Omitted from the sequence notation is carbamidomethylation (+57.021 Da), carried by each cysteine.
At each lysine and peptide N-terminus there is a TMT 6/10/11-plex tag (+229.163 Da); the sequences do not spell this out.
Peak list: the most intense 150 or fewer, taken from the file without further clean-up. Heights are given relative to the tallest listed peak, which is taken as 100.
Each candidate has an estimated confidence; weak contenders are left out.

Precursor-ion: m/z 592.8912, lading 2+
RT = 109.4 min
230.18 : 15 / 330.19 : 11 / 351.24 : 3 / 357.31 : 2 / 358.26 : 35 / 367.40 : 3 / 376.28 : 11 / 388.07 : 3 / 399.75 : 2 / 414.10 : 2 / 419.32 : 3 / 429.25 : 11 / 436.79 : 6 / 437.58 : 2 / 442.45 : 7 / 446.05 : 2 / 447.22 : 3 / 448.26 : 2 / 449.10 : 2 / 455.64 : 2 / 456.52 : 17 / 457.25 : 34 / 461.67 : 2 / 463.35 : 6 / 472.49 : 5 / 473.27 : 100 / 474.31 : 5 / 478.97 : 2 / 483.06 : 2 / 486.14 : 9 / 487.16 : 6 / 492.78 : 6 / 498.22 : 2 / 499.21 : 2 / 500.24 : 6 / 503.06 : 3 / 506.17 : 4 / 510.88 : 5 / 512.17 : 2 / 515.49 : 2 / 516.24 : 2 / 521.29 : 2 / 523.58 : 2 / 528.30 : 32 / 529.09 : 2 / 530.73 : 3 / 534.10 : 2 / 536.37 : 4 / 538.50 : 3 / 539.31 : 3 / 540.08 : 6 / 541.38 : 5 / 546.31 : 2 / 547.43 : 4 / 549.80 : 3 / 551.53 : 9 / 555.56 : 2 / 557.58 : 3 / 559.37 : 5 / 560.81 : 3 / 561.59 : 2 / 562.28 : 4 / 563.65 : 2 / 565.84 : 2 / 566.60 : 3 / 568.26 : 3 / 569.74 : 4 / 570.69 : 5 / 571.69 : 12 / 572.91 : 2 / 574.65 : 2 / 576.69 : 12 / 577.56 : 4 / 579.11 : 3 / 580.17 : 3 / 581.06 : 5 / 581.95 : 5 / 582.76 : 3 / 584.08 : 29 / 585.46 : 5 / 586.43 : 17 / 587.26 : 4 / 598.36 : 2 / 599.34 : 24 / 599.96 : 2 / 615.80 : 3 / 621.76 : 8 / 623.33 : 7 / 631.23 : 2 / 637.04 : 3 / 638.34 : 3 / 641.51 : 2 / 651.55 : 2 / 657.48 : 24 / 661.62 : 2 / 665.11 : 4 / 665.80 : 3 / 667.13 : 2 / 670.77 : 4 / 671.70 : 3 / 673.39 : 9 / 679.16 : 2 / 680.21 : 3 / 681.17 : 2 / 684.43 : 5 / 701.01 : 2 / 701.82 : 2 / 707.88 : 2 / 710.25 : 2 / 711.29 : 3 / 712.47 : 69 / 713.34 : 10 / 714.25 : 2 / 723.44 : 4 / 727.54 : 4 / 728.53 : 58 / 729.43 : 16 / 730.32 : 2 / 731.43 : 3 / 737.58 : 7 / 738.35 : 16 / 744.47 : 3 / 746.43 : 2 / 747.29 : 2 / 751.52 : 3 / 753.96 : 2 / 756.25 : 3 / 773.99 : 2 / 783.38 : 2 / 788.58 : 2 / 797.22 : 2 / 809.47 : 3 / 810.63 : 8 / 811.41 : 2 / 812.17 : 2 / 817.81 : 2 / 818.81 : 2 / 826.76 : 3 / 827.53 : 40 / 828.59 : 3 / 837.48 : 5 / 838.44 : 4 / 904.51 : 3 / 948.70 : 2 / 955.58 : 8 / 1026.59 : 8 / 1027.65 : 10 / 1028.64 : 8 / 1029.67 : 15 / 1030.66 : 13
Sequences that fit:
1. QVAALPK (99%)
Modified residues: only the fixed ones
Chemical formula: C49[13C]8H99N11[15N]2O13
Error: -1.3 ppm
Matched intensity: 51%
Source protein: 2-iminobutanoate/2-iminopropanoate deaminase (Rida, P52759)
Taxon: Rattus norvegicus
Precursor neutral mass: 1183.768 Da
Termini: one end was not made by the enzyme
Order not fixed by the main ion series: none
Interpreted peaks:
  473.27 y2+
  712.47 b5+
  728.53 y5+
  827.53 y6+
  358.26 b1+
  457.25 b2+
  528.30 b3+
  584.08 prec-H2O++
  599.34 b4+
  657.48 y4+
  586.43 y3+
  729.43 y5+ iso1
  429.25 a2+
  330.19 a1+
  376.28 y1+
  713.34 b5+ iso1
  474.31 y2+ iso1
  587.26 y3+ iso1
  828.59 y6+ iso1
  809.47 b6+

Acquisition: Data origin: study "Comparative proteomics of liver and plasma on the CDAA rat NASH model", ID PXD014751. Species sampled: Rattus norvegicus. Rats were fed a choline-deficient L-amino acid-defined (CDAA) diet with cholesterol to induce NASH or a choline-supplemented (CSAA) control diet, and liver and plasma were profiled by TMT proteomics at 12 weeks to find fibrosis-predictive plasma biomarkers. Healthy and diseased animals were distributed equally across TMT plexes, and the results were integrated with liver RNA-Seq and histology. Conditions of this sample: strain: Han Wistar (RjHan:WI); time: 12 weeks on diet; diet: CDAA and CSAA animals mixed in one TMT plex. The proteins had been digested by trypsin. The instrument was Orbitrap Fusion Lumos, and the fragmentation method was CID. Fragment masses are of low resolution, good to about 0.5 m/z.